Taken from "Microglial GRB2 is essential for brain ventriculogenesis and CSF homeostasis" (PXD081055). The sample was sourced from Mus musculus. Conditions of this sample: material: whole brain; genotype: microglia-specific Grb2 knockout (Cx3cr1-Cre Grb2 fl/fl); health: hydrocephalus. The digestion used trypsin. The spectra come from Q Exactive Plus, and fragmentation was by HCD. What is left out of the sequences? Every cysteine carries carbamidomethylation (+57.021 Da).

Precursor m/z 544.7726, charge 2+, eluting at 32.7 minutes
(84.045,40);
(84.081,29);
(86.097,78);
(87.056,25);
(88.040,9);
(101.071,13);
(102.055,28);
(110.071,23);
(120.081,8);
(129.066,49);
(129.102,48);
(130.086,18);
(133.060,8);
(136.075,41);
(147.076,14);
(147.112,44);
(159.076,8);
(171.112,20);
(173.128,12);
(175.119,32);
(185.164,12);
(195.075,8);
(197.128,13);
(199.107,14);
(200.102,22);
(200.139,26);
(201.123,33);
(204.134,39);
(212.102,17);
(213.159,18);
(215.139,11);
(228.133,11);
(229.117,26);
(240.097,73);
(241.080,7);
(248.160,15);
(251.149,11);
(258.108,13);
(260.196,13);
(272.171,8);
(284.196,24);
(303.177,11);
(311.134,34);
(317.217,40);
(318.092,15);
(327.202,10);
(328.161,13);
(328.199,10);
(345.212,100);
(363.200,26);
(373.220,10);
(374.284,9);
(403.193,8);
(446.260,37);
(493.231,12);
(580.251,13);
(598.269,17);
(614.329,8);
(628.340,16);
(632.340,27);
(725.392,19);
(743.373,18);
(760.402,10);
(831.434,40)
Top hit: EQAQWTPTK 0.99
Theoretical neutral mass: 1087.5298 Da
Mass error: +0.8 ppm
Backbone bonds with an ion: 7 of 8
Source protein: Centrosomal protein of 170 kDa (Cep170, Q6A065)
Species: Mus musculus
Neutral mass: 1087.531 Da
Order not shown by the fragments: E1-Q2
Peak identities:
m/z 345.212: y3
m/z 240.097: b2-H2O
m/z 129.102: y1-H2O
m/z 147.112: y1
m/z 831.434: y7
m/z 84.045: Imm-E-H2O
m/z 446.260: y4
m/z 311.134: b3-H2O
m/z 84.081: Imm-K-NH3
m/z 102.055: a1
m/z 632.340: y5
m/z 130.086: y1-NH3
m/z 743.373: y6-NH3
m/z 248.160: y2
m/z 258.108: b2
m/z 328.161: internal QAQ
m/z 101.071: Imm-Q
m/z 760.402: y6
m/z 327.202: y3-H2O
m/z 614.329: y5-H2O
m/z 241.080: b2-NH3